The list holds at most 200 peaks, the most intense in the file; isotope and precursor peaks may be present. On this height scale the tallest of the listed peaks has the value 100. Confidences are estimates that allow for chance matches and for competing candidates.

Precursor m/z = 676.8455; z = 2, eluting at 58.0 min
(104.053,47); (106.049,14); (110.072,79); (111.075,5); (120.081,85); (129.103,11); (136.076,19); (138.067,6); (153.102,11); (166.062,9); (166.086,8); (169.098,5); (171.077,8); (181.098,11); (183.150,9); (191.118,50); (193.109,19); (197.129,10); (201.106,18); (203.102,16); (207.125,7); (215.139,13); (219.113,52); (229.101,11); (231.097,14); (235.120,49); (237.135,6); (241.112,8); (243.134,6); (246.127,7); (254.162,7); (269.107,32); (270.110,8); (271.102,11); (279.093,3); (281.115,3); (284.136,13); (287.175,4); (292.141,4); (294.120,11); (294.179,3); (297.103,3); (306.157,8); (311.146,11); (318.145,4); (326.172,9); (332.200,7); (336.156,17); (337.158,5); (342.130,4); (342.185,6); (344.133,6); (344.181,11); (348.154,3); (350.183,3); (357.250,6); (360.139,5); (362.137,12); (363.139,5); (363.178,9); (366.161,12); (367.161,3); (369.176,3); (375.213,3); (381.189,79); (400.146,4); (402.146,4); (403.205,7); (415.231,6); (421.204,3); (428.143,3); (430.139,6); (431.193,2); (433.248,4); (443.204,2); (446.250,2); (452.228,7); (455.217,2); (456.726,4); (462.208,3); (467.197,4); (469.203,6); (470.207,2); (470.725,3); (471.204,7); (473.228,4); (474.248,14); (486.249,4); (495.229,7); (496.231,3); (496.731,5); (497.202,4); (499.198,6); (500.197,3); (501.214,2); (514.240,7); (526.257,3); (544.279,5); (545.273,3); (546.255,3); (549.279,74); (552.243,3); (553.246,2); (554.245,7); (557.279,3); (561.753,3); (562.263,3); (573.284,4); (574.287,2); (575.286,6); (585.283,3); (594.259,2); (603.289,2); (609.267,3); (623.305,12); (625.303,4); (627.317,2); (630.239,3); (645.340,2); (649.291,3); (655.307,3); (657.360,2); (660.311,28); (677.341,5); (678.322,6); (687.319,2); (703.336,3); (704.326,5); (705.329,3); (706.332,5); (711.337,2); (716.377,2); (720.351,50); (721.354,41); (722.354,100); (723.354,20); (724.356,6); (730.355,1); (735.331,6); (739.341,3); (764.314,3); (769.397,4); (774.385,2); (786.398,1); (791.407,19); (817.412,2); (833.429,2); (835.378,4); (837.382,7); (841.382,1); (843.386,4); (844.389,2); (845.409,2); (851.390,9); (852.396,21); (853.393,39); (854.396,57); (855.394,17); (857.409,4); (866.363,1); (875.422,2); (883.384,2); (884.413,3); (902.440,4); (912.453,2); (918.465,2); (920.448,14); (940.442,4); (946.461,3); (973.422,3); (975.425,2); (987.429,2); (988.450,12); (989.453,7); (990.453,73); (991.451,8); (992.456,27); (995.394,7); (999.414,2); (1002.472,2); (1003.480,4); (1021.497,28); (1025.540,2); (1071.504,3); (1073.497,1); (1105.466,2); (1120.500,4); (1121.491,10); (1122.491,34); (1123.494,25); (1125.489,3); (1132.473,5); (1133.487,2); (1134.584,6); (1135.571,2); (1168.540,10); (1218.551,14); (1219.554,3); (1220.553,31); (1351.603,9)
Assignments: {"284.136": "y3", "381.189": "y4", "452.228": "y5", "549.279": "y6", "791.407": "y8", "920.448": "y9", "1021.497": "y10", "1134.584": "y11", "219.113": "b2", "332.200": "b3", "433.248": "b4", "363.178": "y4-H2O", "660.311": "y7-H2O", "902.440": "y9-H2O", "1003.480": "y10-H2O", "415.231": "b4-H2O", "544.279": "b5-H2O", "657.360": "b6-H2O", "786.398": "b7-H2O", "191.118": "a2", "306.157": "int. APH", "326.172": "int. LTE-H2O", "344.181": "int. LTE", "473.228": "int. TELE", "474.248": "int. PAPHA", "110.072": "imm(H)", "120.081": "imm(F)", "111.075": "imm(H) isotope"}
Call: AFLTELEPAPHAG - 99%
Molecular formula: C62H93N15O19 | Precursor mass error: -0.6 ppm | Cleavages seen: 8 of 12 | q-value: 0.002 | Observed mass: 1351.676 Da

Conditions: Derived from Homo sapiens. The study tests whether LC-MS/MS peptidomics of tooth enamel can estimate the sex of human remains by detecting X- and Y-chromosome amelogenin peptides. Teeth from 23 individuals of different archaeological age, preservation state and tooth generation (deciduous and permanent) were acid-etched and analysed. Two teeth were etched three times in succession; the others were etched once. Sample details: material: tooth enamel (archaeological remains). These peptides were analyzed without prior protease digestion. The data come from Q Exactive.